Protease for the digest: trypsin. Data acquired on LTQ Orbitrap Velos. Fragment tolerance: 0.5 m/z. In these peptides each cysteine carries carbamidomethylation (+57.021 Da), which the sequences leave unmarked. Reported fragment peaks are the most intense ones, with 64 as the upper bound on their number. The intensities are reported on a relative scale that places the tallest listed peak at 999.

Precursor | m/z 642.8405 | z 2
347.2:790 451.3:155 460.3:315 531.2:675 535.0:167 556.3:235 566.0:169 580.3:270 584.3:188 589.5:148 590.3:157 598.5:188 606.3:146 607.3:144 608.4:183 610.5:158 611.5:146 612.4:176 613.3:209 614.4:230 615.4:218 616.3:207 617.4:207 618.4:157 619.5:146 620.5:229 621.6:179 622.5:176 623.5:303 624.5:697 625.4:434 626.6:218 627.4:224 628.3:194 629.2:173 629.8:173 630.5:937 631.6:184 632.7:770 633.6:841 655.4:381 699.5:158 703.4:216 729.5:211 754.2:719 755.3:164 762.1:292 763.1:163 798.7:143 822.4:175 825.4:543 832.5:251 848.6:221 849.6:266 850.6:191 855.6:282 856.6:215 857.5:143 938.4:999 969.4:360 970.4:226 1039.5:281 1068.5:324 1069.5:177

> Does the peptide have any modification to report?
Yes, it bears cyclisation to pyroglutamate on the N-terminus.

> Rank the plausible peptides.
#1 [-17.0265]-QISDEVVALTAR - confident, 99%

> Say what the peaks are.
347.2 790 y_3
451.3 155 unassigned
460.3 315 y_4
531.2 675 y_5
535.0 167 unassigned
556.3 235 b_5
566.0 169 unassigned
580.3 270 unassigned
584.3 188 unassigned
589.5 148 unassigned
590.3 157 unassigned
598.5 188 unassigned
606.3 146 unassigned
607.3 144 unassigned
608.4 183 unassigned
610.5 158 unassigned
611.5 146 unassigned
612.4 176 unassigned
613.3 209 unassigned
614.4 230 unassigned
615.4 218 unassigned
616.3 207 unassigned
617.4 207 unassigned
618.4 157 unassigned
619.5 146 unassigned
620.5 229 unassigned
621.6 179 unassigned
622.5 176 unassigned
623.5 303 unassigned
624.5 697 unassigned
625.4 434 unassigned
626.6 218 unassigned
627.4 224 unassigned
628.3 194 unassigned
629.2 173 unassigned
629.8 173 unassigned
630.5 937 y_6
631.6 184 y_6 13C
632.7 770 unassigned
633.6 841 p-H2O(2+)
655.4 381 b_6
699.5 158 unassigned
703.4 216 unassigned
729.5 211 y_7
754.2 719 b_7
755.3 164 b_7 13C
762.1 292 unassigned
763.1 163 unassigned
798.7 143 unassigned
822.4 175 unassigned
825.4 543 b_8
832.5 251 unassigned
848.6 221 unassigned
849.6 266 unassigned
850.6 191 unassigned
855.6 282 unassigned
856.6 215 unassigned
857.5 143 unassigned
938.4 999 b_9
969.4 360 unassigned
970.4 226 unassigned
1039.5 281 b_10
1068.5 324 unassigned
1069.5 177 unassigned

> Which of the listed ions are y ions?
y3, y4, y5, y6 and y7.

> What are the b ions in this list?
b5, b6, b7, b8, b9 and b10.

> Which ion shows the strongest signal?
m/z 938.4 represents b_9, namely the first 9 residues (QISDEVVAL), charge 1+.

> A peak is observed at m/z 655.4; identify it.
The peak at m/z 655.4 belongs to b_6, i.e. the first 6 residues (QISDEV), charge 1+.